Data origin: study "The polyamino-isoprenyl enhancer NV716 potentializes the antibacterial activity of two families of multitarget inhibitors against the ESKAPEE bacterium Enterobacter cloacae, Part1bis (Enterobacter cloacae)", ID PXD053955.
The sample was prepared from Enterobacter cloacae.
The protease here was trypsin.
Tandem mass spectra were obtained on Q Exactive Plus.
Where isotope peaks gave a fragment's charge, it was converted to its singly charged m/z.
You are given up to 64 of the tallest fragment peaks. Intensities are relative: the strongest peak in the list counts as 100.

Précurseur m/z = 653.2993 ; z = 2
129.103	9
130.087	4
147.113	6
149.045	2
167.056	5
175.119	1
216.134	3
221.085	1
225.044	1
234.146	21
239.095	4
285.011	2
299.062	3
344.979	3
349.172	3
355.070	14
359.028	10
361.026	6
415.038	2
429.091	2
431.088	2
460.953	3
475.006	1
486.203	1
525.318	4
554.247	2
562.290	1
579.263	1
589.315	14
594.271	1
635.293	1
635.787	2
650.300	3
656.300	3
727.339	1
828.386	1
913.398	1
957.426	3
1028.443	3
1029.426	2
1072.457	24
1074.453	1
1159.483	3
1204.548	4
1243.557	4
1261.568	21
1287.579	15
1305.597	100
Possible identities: {"TPGREDATEDSK": "secure"}
Modified residues: none
Molecular formula: C51H84N16O24
Calculated mass: 1304.5844 Da
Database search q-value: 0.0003
Stretches of unproven order: G3-D6
Fragment matches:
129.103	9 y1-H2O
130.087	4 y1-NH3
147.113	6 y1
149.045	2 ?
167.056	5 ?
175.119	1 ?
216.134	3 y2-H2O
221.085	1 ?
225.044	1 ?
234.146	21 y2
239.095	4 ?
285.011	2 ?
299.062	3 ?
344.979	3 ?
349.172	3 y3
355.070	14 ?
359.028	10 ?
361.026	6 ?
415.038	2 ?
429.091	2 ?
431.088	2 ?
460.953	3 ?
475.006	1 ?
486.203	1 ?
525.318	4 ?
554.247	2 y10++
562.290	1 ?
579.263	1 y5
589.315	14 ?
594.271	1 ?
635.293	1 ?
635.787	2 ?
650.300	3 y6
656.300	3 b6
727.339	1 b7
828.386	1 b8
913.398	1 ?
957.426	3 b9
1028.443	3 ?
1029.426	2 ?
1072.457	24 b10
1074.453	1 ?
1159.483	3 b11
1204.548	4 y11
1243.557	4 ?
1261.568	21 ?
1287.579	15 ?
1305.597	100 p